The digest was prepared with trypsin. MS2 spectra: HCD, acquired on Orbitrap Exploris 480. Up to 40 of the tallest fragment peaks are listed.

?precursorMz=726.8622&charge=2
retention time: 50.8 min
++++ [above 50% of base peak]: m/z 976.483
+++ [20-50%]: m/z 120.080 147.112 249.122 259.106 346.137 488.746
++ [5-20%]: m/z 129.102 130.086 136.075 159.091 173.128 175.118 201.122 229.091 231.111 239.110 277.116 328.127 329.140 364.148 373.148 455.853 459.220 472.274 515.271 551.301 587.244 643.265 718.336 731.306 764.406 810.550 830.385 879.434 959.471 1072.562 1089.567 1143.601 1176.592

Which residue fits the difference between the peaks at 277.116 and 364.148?
It works out to 87.032, which fits serine (S) (residue mass 87.032).

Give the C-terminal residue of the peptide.
K, lysine.

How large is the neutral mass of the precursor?
Mass (neutral) 1451.710 Da, computed as (m/z − 1.00728) × 2.

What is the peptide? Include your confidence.
EFSLPDNFWAVK (confidence 99%)

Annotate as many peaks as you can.
976.48 y_8, 249.12 a_2, 120.08 F immonium, 346.14 b_3-18, 147.11 y_1, 259.11 b_2-18, 488.75 y_8^2, 1176.59 y_10, 129.10 y_1-18, 277.12 b_2, 364.15 b_3, 159.09 W immonium, 201.12 internal-SL, 173.13 internal-SL-28, 879.43 y_7, 731.31 internal-PDNFWA, 1089.57 y_9, 764.41 y_6, 130.09 y_1-17, 459.22 b_4-18

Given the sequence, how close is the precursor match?
Using the theoretical m/z of 726.8615, one obtains an error of +0.9 ppm.

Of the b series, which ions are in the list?
b2 and b3.

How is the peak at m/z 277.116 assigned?
m/z 277.116, ion b_2, the first 2 residues (EF), charge 1+.